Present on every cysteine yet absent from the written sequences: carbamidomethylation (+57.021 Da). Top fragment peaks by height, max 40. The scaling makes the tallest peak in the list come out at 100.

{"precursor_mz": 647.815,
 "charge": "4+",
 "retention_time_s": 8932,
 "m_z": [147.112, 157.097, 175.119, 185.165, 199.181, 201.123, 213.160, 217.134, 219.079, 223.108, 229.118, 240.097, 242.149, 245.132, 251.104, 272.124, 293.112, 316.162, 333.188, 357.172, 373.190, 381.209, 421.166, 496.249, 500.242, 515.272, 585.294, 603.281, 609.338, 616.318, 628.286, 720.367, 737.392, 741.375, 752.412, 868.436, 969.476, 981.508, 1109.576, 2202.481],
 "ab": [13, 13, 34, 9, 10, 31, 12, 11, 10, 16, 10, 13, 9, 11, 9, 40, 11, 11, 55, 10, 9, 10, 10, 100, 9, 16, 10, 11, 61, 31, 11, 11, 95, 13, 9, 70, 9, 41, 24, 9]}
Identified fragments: 175.119 y1 +R; 333.188 y3 +SA; 496.249 y4 +Y; 609.338 y5 +L; 737.392 y6 +Q; 868.436 y7 +M; 981.508 y8 +L; 1109.576 y9 +Q; 157.097 b2 +GV; 272.124 b3 +D; 500.242 b5 +LD; 628.286 b6 +Q; 741.375 b7 +L; 969.476 b9 +LD; 316.162 y3-NH3; 720.367 y6-NH3; 201.123 int. DL-CO; 217.134 int. LM-CO; 219.079 int. MS; 223.108 int. SY-CO; 229.118 int. DL; 242.149 int. QL; 245.132 int. LM; 251.104 int. SY; 293.112 int. YE; 373.190 int. QLM
Peptide call: GVDLDQLLDMSYEQLMQLYSAR
How sure: 99%
Alternative assignments: none close
Modifications: none
Elemental formula: C112H178N28O38S2
Monoisotopic mass: 2587.2298 Da
Backbone bonds with an ion: 14 of 21
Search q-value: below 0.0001
Source protein: Small ribosomal subunit protein uS19 (RPS15, P62841)
Residues: 19-40
Species: Homo sapiens
Measured neutral mass: 2587.231 Da

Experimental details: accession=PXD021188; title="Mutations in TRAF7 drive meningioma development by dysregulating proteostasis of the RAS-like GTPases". Taxonomy: Homo sapiens. Tryptic digests of meningeal cells; about 3 µg peptides on an Ultimate 3000 RSLCnano with in-house C18 column and 140 min gradient, coupled to a Q Exactive HF; data-dependent top-16 acquisition, positive mode, HCD. The protease used was trypsin. The mass spectrometer used for acquisition was Q Exactive HF.